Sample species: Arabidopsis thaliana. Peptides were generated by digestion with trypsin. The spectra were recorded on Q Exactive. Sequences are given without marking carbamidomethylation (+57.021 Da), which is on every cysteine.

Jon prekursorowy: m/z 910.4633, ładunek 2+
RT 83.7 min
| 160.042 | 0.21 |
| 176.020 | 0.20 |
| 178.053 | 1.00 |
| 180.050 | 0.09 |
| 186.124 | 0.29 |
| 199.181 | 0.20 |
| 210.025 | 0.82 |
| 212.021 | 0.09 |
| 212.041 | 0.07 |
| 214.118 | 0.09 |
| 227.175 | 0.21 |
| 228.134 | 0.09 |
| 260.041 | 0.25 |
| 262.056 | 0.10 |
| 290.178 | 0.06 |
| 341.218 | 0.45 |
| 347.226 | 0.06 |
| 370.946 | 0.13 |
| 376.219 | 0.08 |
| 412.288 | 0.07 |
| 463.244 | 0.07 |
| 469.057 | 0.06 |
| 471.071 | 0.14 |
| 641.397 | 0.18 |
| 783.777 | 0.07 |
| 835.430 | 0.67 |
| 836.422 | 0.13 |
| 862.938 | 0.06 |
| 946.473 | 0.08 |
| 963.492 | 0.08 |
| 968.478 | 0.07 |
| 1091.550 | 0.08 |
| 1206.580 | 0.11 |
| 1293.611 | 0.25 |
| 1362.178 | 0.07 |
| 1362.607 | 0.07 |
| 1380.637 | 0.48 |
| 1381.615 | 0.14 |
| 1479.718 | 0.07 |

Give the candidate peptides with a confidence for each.
1) ILNVSSDQQPFQSSAAK | 99%

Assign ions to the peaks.
a(2) (199.181) | b(2) (227.175) | b(3) (341.218) | y(4) (376.219) | y(8) (835.430) | y(9)-NH3 (946.473) | y(9) (963.492) | b(9)-NH3 (968.478) | y(10) (1091.550) | y(11) (1206.580) | y(12) (1293.611) | y(13) (1380.637) | y(14) (1479.718)

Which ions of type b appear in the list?
b2 and b3.

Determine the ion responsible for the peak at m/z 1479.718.
m/z 1479.718 corresponds to y(14), i.e. the last 14 residues (VSSDQQPFQSSAAK), charge 1+.

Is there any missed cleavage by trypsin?
There are none.

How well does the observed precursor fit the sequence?
Theory gives m/z 910.4629; the error is then +0.5 ppm.